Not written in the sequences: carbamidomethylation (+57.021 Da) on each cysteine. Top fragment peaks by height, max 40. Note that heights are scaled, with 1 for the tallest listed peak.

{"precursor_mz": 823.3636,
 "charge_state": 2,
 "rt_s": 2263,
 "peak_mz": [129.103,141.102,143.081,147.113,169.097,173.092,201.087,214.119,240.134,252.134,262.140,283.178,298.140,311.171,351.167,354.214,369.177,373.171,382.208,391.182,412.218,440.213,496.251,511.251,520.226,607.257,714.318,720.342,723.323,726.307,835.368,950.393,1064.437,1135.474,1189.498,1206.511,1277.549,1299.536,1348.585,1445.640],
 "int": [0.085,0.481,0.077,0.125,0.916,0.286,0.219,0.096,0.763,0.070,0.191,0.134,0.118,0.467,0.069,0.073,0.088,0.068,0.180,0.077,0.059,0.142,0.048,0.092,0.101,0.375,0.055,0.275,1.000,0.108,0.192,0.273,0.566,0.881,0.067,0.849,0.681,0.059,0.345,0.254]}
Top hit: AEPAAAANDDLSEEDK [very high]
Modifications: none
Formula: C66H104N18O31
Calculated monoisotopic mass: 1644.7115 Da
Bond coverage: 14 of 15
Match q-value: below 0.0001
Protein's organism: Trichoplusia ni
Precursor neutral mass: 1644.713 Da
Residues whose order the peaks leave open: A1-E2
Matched peaks:
129.103 → y1-H2O
141.102 → internal PA-CO
143.081 → internal AA
147.113 → y1
169.097 → internal PA
173.092 → a2
201.087 → b2
214.119 → internal AAA
240.134 → internal PAA
262.140 → y2
298.140 → b3
311.171 → internal PAAA
351.167 → b4-H2O
369.177 → b4
373.171 → y3-H2O
382.208 → internal PAAAA
391.182 → y3
412.218 → a5
440.213 → b5
496.251 → internal PAAAAN
511.251 → b6
520.226 → y4
607.257 → y5
714.318 → y14-H2O(2+)
720.342 → y6
723.323 → y14(2+)
835.368 → y7
950.393 → y8
1064.437 → y9
1135.474 → y10
1206.511 → y11
1277.549 → y12
1348.585 → y13
1445.640 → y14

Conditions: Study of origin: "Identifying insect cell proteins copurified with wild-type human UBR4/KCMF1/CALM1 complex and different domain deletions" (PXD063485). Sample from Trichoplusia ni. Recorded for this sample: strain: High Five cells; material: purified recombinant human UBR4/KCMF1/CALM1 complex with copurified insect proteins; extract: HisTrap affinity and size-exclusion purification. The digestion used trypsin. Instrument = Orbitrap Exploris 480; fragmentation = HCD.